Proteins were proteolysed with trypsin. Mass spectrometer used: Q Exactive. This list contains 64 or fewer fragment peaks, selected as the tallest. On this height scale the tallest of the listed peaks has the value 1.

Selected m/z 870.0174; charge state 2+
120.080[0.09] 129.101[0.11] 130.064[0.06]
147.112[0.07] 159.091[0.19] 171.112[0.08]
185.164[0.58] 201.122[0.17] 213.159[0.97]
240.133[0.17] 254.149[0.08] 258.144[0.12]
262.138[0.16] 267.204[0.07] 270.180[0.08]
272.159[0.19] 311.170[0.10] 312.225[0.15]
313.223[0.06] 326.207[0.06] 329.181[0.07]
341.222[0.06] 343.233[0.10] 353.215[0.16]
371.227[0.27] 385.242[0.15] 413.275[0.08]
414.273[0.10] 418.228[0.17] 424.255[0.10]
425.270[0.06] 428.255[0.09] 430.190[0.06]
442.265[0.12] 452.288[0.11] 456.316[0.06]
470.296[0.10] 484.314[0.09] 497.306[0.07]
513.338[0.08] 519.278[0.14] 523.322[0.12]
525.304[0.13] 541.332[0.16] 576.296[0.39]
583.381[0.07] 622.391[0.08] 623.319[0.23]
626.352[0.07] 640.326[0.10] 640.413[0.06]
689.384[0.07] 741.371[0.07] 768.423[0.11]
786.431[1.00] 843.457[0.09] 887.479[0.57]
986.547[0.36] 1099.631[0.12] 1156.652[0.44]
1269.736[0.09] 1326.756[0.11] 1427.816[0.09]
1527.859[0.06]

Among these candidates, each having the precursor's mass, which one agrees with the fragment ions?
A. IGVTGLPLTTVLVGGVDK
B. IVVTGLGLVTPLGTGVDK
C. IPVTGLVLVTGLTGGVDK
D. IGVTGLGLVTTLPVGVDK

IVVTGLGLVTPLGTGVDK, choice B. Tally of matched b and y ions: 8 for A, 19 for B, 5 for C and 8 for D.

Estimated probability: 99%
Ions assigned:
- 786.431: y8
- 213.159: b2
- 185.164: a2
- 887.479: y9
- 1156.652: y12
- 576.296: y6
- 986.547: y10
- 371.227: int. VTGL
- 272.159: int. TGL
- 418.228: y4
- 240.133: int. VTG-18
- 201.122: int. VT
- 262.138: y2
- 312.225: b3
- 519.278: y5
- 525.304: int. PLGTGV
- 258.144: int. VTG
- 1099.631: y11
- 768.423: y8-18
- 1326.756: y14
- 129.101: y1-18
- 452.288: b5-18
- 470.296: b5
- 1427.816: y15
- 1269.736: y13
- 622.391: b7-18
- 254.149: int. TGL-18
- 413.275: b4
- 171.112: int. GL
- 270.180: int. GLV
- 583.381: b6
- 147.112: y1
- 689.384: y7
- 329.181: int. TGLG